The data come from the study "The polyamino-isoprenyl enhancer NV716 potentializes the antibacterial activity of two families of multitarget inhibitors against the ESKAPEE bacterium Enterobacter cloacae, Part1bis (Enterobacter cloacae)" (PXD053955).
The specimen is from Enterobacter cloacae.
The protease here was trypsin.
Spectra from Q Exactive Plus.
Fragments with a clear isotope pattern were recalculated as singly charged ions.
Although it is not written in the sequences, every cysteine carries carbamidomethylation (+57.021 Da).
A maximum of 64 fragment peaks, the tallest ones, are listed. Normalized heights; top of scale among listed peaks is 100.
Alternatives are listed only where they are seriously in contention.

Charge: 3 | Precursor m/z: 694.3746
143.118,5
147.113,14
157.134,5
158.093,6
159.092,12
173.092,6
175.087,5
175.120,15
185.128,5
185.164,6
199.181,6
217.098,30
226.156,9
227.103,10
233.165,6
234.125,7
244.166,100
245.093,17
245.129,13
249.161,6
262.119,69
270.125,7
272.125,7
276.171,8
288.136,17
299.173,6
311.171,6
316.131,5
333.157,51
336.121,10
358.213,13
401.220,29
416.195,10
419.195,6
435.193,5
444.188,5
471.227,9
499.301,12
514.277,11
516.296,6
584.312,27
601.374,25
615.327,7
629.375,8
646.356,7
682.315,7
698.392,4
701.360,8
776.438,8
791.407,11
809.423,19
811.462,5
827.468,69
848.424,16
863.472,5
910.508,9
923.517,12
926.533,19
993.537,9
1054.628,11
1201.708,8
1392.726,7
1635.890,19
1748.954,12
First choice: FNAIYGDVFKVPEPFIPK
Confidence in the match: weak, 50%
Also possible: FNALYGDVFKVPEPFIPK - weak, 50%
Leucine and isoleucine cannot be told apart here.
Precursor neutral mass: 2080.102 Da
Assignments, taking the likeliest candidate:
147.113 → y1
244.166 → y2
601.374 → y5
827.468 → y7
926.533 → y8
1054.628 → y9
1201.708 → y10
1635.890 → y14
1748.954 → y15
910.508 → y16^2+
262.119 → b2
333.157 → b3
226.156 → y2-H2O
245.093 → b2-NH3
316.131 → b3-NH3
234.125 → a2
157.134 → internal-AI-CO
185.128 → internal-AI
227.103 → internal-PE
245.129 → internal-PF
272.125 → internal-GDV
276.171 → internal-FK
299.173 → internal-NAI
336.121 → internal-YGD
358.213 → internal-PFI
419.195 → internal-GDVF
471.227 → internal-PEPF
584.312 → internal-PEPFI